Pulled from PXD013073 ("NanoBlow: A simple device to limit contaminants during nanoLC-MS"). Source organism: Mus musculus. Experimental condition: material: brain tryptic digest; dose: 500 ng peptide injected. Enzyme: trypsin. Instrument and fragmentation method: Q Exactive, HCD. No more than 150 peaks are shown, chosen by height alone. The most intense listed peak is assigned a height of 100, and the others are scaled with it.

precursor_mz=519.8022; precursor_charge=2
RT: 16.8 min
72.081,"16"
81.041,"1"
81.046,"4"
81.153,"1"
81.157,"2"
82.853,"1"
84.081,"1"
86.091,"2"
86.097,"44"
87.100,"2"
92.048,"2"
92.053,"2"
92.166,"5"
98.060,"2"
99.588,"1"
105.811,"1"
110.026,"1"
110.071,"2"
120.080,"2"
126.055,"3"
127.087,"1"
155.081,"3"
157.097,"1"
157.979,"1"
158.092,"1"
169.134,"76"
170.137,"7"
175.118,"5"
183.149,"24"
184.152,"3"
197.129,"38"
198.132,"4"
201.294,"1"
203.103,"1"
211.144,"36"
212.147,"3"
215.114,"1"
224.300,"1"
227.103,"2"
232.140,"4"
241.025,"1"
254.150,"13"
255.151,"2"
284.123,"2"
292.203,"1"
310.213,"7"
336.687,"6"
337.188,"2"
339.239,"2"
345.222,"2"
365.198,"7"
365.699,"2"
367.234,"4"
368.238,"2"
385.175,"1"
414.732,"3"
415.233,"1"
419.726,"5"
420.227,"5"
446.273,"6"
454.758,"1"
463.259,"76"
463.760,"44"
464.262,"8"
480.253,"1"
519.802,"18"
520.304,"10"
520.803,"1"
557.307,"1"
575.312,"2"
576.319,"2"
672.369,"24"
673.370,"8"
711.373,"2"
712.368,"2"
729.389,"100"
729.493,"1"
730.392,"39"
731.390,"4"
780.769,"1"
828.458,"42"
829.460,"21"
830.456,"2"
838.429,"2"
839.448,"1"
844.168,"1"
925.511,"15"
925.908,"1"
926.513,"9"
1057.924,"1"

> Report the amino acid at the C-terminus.
Arginine [R].

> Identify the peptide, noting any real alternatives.
IPVGPETLGR (secure)

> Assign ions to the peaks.
mz,ion
175.12,y1
232.14,y2
345.22,y3
446.27,y4
575.31,y5
672.37,y6
336.69,y6 2+
729.39,y7
365.20,y7 2+
828.46,y8
414.73,y8 2+
925.51,y9
463.26,y9 2+
211.14,b2
310.21,b3
367.23,b4
158.09,y1-NH3
215.11,y2-NH3
557.31,y5-H2O
711.37,y7-H2O
292.20,b3-H2O
183.15,a2
339.24,a4
519.80,precursor 2+
127.09,int. GP-CO
155.08,int. GP
157.10,int. VG
169.13,int. PV-CO
197.13,int. PV
227.10,int. PE
254.15,int. PVG
284.12,int. GPE
385.18,int. GPET
72.08,imm(V)
86.10,imm(L/I)
87.10,imm(L/I) 13C
170.14,int. PV-CO 13C
184.15,a2 13C
198.13,int. PV 13C
212.15,b2 13C
255.15,int. PVG 13C
337.19,y6 2+ 13C
365.70,y7 2+ 13C
368.24,b4 13C
415.23,y8 2+ 13C
463.76,y9 2+ 13C
464.26,y9 2+ 13C2
520.30,precursor 2+ 13C
520.80,precursor 2+ 13C2
673.37,y6 13C
730.39,y7 13C
731.39,y7 13C2
829.46,y8 13C
830.46,y8 13C2
926.51,y9 13C

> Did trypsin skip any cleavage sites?
No, none.

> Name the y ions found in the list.
y1, y2, y3, y4, y5, y6, y7, y8 and y9.

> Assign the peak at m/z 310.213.
m/z 310.213 represents b3, namely the first 3 residues (IPV), charge 1+.

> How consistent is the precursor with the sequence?
The m/z calculates to 519.8007, so the error is +2.8 ppm.